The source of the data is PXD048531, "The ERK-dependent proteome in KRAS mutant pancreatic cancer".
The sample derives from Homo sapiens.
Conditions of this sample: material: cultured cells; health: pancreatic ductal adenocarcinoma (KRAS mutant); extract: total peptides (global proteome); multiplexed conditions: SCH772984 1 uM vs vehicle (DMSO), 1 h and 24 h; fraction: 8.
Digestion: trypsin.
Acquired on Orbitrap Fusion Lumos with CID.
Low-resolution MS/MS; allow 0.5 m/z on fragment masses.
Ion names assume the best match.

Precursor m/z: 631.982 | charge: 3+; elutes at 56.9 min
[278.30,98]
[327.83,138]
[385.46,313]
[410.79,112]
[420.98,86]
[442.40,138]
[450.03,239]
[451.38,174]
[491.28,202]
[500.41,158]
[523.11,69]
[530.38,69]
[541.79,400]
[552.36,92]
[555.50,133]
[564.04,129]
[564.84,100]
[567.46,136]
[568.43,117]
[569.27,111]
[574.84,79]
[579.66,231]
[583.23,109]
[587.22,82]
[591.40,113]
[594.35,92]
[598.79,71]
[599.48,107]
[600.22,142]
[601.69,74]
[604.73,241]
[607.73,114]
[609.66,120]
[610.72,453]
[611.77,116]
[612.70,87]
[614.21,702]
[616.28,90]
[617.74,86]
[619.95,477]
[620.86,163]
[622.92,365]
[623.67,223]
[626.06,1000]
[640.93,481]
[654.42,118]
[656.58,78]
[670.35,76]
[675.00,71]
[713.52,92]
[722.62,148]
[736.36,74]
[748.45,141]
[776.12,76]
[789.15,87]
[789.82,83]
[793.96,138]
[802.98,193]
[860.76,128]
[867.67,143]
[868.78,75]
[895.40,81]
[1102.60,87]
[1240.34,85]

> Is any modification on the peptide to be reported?
Yes. To be listed: a TMTpro tag on the N-terminus and oxidation on M7.

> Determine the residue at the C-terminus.
Residue: arginine (R).

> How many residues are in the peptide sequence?
13 residues in total.

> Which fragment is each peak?
y6 (748.45); y7 (895.40); y10 (1240.34); y11^2+ (670.35); b1 (442.40); b2 (555.50); b2^2+ (278.30); b3 (654.42); b3^2+ (327.83); b4^2+ (385.46); b5^2+ (450.03); b6^2+ (500.41); b11^2+ (802.98); b12^2+ (860.76); y5-NH3 (616.28); b6-H2O^2+ (491.28); b11-H2O^2+ (793.96); prec-H2O^3+ (626.06)

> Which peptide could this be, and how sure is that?
#1 [+304.2071]-HLVDETM[+15.9949]DPFVDR	high, 99%

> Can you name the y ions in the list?
y6, y7, y10 and y11.